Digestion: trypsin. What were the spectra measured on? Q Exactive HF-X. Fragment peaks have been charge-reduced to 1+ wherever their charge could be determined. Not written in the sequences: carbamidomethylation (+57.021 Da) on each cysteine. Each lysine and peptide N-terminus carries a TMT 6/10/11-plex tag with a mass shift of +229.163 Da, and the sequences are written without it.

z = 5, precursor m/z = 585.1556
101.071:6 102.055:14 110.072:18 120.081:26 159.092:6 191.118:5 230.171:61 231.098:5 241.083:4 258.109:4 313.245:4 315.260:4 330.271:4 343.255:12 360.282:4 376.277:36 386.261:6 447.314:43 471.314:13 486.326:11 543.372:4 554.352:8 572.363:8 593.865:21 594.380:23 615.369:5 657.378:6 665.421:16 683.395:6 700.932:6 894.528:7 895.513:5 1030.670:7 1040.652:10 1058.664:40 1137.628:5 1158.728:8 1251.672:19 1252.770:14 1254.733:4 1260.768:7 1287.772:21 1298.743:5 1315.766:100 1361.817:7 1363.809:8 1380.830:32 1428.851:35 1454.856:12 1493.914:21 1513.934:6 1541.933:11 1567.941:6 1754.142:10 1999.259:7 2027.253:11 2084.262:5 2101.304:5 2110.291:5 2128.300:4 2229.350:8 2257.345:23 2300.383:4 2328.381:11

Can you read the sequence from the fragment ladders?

Precursor (5+) at m/z 585.1556: neutral mass 2920.742 Da.

The y series is read from the C-terminus and starts from water plus a proton (19.018):
y1 376.277: +357.259 = K(+229.16)
y2 447.314: +71.037 = A
y3 594.380: +147.066 = F
y4 665.421: +71.041 = A
y6 895.513: +230.092 = perhaps E + T, or M + V (order unknown)
y7 1252.770: +357.257 = K(+229.16)
y8 1380.830: +128.060 = Q
y9 1493.914: +113.084 = L/I
Beyond the last y ion, up to the whole peptide (MH+): 1427.83 = an unassigned stretch

In the b series, reading runs from the N-terminus and begins at a proton (1.007):
b1 343.255: +342.248 = L/I with the terminal +229.16
b2 471.314: +128.059 = Q
b3 572.363: +101.049 = T
b5 1058.664: +486.301 = perhaps E + K(+229.16) (order unknown)
b7 1315.766: +257.102 = perhaps A + W, or C(+57.02) + P, or E + Q (order unknown)
b8 1428.851: +113.085 = L/I
b9 1541.933: +113.082 = L/I
b11 2027.253: +485.320 = perhaps K(+229.16) + Q (order unknown)
b12 2128.300: +101.047 = T
b13 2257.345: +129.045 = E
b14 2328.381: +71.036 = A
Subtracting water and the last b ion from MH+: 575.36 = an unassigned stretch

So far the sequence reads LQT[gap 486.301][gap 257.102]LLQKTEAFAK, with masses in place of the unread parts. L = Leu or Ile.

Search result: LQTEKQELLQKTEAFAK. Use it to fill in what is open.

The gap of 486.301 is EK(+229.16), calculated 486.300.
The gap of 257.102 is QE, calculated 257.101.
The whole peptide comes to 2920.741 Da, against 2920.742 measured.

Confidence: firm
Interpreted peaks:
mz,ion
101.071,Q immonium
102.055,E immonium
120.081,F immonium
230.171,tag ion
231.098,int. TE
258.109,int. QE
315.260,a1
343.255,b1
376.277,y1
447.314,y2
471.314,b2
486.326,int. KQ
554.352,b3-18
572.363,b3
593.865,b6^2
594.380,y3
615.369,int. EKQ
665.421,y4
683.395,b4-18
895.513,y6
1030.670,a5
1040.652,b5-18
1058.664,b5
1252.770,y7
1287.772,a7
1298.743,b7-17
1315.766,b7
1363.809,y8-17
1380.830,y8
1428.851,b8
1493.914,y9
1513.934,a9
1541.933,b9
1999.259,a11
2027.253,b11
2110.291,b12-18
2128.300,b12
2229.350,a13
2257.345,b13
2300.383,a14
2328.381,b14